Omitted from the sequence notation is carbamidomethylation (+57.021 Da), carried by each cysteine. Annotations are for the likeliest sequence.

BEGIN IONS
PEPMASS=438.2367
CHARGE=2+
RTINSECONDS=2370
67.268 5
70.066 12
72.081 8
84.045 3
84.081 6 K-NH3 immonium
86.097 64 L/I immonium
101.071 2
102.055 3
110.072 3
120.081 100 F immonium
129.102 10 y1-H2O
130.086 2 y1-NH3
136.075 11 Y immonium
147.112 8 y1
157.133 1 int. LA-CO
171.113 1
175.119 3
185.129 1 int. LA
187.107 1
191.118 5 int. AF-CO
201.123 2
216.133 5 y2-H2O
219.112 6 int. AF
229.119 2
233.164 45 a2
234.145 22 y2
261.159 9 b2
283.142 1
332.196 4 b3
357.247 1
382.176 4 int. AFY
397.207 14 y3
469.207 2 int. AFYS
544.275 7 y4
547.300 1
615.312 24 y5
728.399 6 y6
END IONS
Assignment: FLAFYSK, firm
Elemental formula: C45H62N8O10
Intensity explained: 88%
Cleavages seen: 6 of 6
From protein: Putative long-chain fatty acid CoA ligase (TGGT1_243800, S7VU20)
Measured neutral mass: 874.459 Da

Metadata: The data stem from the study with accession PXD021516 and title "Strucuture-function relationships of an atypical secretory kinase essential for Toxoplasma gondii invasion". The material is from Toxoplasma gondii GT1. RON4 immunoprecipitate run into SDS-PAGE gel, in-gel trypsin digestion, nanoLC (Easy nLC 1000, C18) on Q Exactive Plus Orbitrap. Protein cleavage by trypsin. For these measurements the instrument was Q Exactive Plus.